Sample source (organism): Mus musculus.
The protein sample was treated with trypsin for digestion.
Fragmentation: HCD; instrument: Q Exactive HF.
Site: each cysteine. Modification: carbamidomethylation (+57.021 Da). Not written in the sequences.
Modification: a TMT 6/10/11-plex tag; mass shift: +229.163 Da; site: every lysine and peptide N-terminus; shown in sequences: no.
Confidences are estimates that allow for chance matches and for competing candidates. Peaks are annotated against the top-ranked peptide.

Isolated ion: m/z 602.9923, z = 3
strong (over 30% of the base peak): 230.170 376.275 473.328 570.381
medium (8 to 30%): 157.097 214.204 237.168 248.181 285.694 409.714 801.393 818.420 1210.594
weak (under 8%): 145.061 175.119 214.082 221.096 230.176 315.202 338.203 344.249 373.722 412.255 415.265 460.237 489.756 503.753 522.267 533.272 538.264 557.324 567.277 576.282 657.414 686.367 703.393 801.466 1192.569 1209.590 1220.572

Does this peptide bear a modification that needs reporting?
No, none to report.

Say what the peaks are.
376.28 → y1 +K
473.33 → y2 +P
237.17 → y2 2+
570.38 → y3 +P
285.69 → y3 2+
657.41 → y4 +S
801.47 → y6 +SG
703.39 → b4
818.42 → b5 +D
409.71 → b5 2+
460.24 → b6 2+ +T
503.75 → b7 2+ +S
557.32 → b3-NH3
686.37 → b4-NH3
801.39 → b5-NH3
538.26 → b8-H2O 2+
145.06 → internal-SG
230.17 → tag ion

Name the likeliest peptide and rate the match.
RTSEDTSSGSPPK - almost certain